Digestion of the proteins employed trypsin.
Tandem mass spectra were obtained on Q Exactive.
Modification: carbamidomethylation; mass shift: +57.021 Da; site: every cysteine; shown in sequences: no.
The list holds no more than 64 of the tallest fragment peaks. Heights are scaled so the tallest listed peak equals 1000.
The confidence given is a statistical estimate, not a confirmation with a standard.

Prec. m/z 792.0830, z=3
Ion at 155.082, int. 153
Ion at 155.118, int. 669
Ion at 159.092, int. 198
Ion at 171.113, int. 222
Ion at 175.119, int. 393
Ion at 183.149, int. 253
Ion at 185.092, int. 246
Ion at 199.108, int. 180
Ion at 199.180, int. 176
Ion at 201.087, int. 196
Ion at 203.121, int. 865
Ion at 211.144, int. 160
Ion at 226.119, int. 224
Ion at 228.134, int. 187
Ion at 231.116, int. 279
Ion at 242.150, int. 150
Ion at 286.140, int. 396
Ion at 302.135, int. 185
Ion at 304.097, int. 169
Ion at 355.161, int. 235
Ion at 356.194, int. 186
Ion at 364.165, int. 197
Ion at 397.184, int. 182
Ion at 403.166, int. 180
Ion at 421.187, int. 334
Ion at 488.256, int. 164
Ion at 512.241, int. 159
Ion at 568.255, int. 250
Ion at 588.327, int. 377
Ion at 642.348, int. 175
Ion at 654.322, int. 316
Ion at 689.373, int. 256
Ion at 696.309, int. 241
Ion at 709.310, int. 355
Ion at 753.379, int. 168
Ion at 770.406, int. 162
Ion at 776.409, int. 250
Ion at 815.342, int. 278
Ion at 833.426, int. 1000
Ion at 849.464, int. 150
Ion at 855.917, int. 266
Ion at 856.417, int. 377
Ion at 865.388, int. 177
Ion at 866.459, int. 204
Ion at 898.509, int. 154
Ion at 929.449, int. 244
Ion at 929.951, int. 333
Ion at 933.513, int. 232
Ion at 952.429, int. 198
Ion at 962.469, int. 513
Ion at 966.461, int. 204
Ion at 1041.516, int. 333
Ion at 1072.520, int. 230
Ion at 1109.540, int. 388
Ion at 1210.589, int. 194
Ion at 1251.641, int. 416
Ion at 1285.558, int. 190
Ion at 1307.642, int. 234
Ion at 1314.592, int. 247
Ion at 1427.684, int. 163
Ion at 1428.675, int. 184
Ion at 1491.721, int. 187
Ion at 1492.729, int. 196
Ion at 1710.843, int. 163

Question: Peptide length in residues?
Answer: A total of 22 residues.

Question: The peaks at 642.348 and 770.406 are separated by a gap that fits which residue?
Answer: Gap: 128.058 | Match: glutamine (Q) | Residue mass: 128.059

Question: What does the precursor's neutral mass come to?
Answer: 2373.227 Da, obtained as 3 × (m/z − 1.00728).

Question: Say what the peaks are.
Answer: 159.092: imm W, 175.119: y1+, 201.087: b2+, 286.140: SPT internal, 302.135: b3+, 356.194: NLQ internal, 512.241: b5-NH3+, 588.327: y5+, 642.348: b6+, 654.322: y12++, 689.373: y6+, 753.379: b7-NH3+, 770.406: b7+, 776.409: y7+, 833.426: y8+, 866.459: b8-NH3+, 962.469: y9+, 1109.540: y10+, 1210.589: y11+, 1307.642: y12+, 1491.721: y14+, 1492.729: y14+ isotope

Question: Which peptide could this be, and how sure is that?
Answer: {"AETLNLQIPSPTFEGSTGGWLR": "secure, 99%"}

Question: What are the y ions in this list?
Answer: y1, y5, y6, y7, y8, y9, y10, y11, y12 and y14.

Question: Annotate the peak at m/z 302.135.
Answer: m/z 302.135: b3+, the first 3 residues (AET), charge 1+.